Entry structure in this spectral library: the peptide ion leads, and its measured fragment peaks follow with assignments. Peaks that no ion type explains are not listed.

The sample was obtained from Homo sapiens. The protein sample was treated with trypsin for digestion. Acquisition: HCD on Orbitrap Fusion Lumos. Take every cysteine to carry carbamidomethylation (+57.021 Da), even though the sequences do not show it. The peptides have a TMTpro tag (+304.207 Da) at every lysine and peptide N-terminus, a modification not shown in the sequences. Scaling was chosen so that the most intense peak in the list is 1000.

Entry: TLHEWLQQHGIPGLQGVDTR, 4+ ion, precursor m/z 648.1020
110.072: 439 "Imm-H"
155.082: 100 "internal PG"
159.092: 49 "Imm-W"
175.119: 49 "y1"
195.088: 52 "internal HG"
242.150: 28 "internal LQ"
259.140: 25 "y2-NH3"
268.166: 66 "internal GIP"
276.167: 748 "y2"
308.172: 26 "internal HGI"
323.147: 26 "internal QHG"
328.706: 208 "b3++"
329.169: 33 "y6-H2O++"
391.194: 46 "y3"
393.228: 305 "b4++"
396.225: 54 "internal PGLQ"
406.263: 88 "b1"
451.205: 21 "internal QQHG"
471.754: 180 "y9++"
486.268: 174 "b5++"
490.262: 19 "y4"
491.351: 31 "a2"
493.268: 123 "b9+++"
501.336: 25 "b2-H2O"
512.275: 396 "b10+++"
512.609: 438 "b10+++ isotope"
519.347: 313 "b2"
542.810: 172 "b6++"
547.284: 234 "y5"
549.970: 37 "b11+++"
550.304: 44 "b11+++ isotope"
601.328: 28 "b13+++"
606.839: 219 "b7++"
628.410: 23 "a3"
656.406: 90 "b3"
657.331: 24 "y6-H2O"
658.316: 69 "y6-NH3"
661.862: 21 "b8-H2O++"
662.358: 26 "b8-NH3++"
670.868: 293 "b8++"
675.342: 144 "y6"
730.392: 23 "b9-H2O++"
739.397: 57 "b9++"
739.899: 60 "b9++ isotope"
759.398: 44 "b10-NH3++"
767.908: 270 "b10++"
768.409: 300 "b10++ isotope"
785.447: 113 "b4"
788.426: 73 "y7"
824.450: 128 "b11++"
824.951: 145 "b11++ isotope"
845.447: 205 "y8"
901.487: 36 "b13++"
924.488: 24 "y9-H2O"
925.476: 54 "y9-NH3"
942.499: 1000 "y9"
971.526: 48 "b5"
1055.581: 29 "y10"
1084.610: 62 "b6"
1112.604: 94 "y11"
1212.669: 42 "b7"
1249.663: 28 "y12"
1340.726: 42 "b8"
Estimated probability: 0.99

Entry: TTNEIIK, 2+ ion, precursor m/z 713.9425
305.214: 227 "cleaved tag"
345.140: 35 "internal TNE"
378.268: 63 "a1"
406.263: 376 "b1"
451.320: 882 "y1"
458.225: 53 "internal TNEI"
489.299: 28 "b2-H2O"
507.310: 132 "b2"
564.405: 621 "y2"
593.359: 33 "a3"
621.353: 193 "b3"
677.489: 357 "y3"
704.938: 181 "precursor-H2O++"
705.431: 240 "precursor-NH3++"
722.401: 124 "a4"
750.396: 806 "b4"
788.519: 30 "y4-H2O"
806.531: 170 "y4"
835.485: 147 "a5"
845.467: 32 "b5-H2O"
846.455: 35 "b5-NH3"
863.480: 1000 "b5"
920.574: 158 "y5"
948.570: 43 "a6"
958.560: 26 "b6-H2O"
976.564: 853 "b6"
1021.622: 288 "y6"
Estimated probability: 0.99

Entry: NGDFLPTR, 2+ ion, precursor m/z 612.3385
120.081: 43 "Imm-F"
158.093: 30 "y1-NH3"
175.119: 259 "y1"
259.140: 49 "y2-NH3"
305.215: 25 "cleaved tag"
356.193: 374 "y3-NH3"
373.220: 175 "y3"
419.258: 61 "b1"
469.277: 24 "y4-NH3"
476.279: 23 "b2"
486.304: 54 "y4"
591.307: 533 "b3"
603.334: 52 "precursor-H2O++"
603.827: 96 "precursor-NH3++"
633.372: 1000 "y5"
710.380: 46 "a4"
730.389: 17 "y6-H2O"
731.374: 22 "y6-NH3"
738.375: 386 "b4"
748.399: 27 "y6"
805.420: 74 "y7"
823.463: 98 "a5"
833.449: 13 "b5-H2O"
851.459: 385 "b5"
Estimated probability: 0.99